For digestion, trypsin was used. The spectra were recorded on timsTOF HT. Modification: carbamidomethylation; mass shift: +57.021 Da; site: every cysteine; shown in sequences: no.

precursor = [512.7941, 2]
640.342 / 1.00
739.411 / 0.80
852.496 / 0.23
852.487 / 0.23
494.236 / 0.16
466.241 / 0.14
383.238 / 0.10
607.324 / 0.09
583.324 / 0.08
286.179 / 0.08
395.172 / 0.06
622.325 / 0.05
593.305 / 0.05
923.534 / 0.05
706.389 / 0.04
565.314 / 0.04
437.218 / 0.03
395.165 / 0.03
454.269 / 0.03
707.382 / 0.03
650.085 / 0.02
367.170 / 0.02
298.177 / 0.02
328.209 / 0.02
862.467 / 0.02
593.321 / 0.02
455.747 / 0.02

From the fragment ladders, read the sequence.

With m/z 512.7941 and charge 2+, the precursor has a neutral mass of 1023.574 Da.

y series | from C-terminus | start H2O + H+ (19.018):
y ion 383.238: +364.220 = a gap of unknown composition
y ion 454.269: +71.031 = A
y ion 583.324: +129.055 = E
y ion 640.342: +57.018 = G
y ion 739.411: +99.069 = V
y ion 852.496: +113.085 = L/I
y ion 923.534: +71.038 = A
From the final y ion to the full peptide (MH+): 101.05 = T

Together the steps give TALVGEA<364.220>, with each open stretch written as its mass. Mass does not tell L from I, so L stands for either.

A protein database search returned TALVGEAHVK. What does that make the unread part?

364.220 = HVK (calculated 364.222)
Its calculated mass is 1023.571 Da, and the precursor gives 1023.574.

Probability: 99%
Interpreted peaks:
383.238	y3 +HVK
454.269	y4 +A
583.324	y5 +E
640.342	y6 +G
739.411	y7 +V
852.496	y8 +L
923.534	y9 +A
286.179	b3 +TAL
565.314	y5-H2O
622.325	y6-H2O
395.165	GEAH internal
437.218	EAHV internal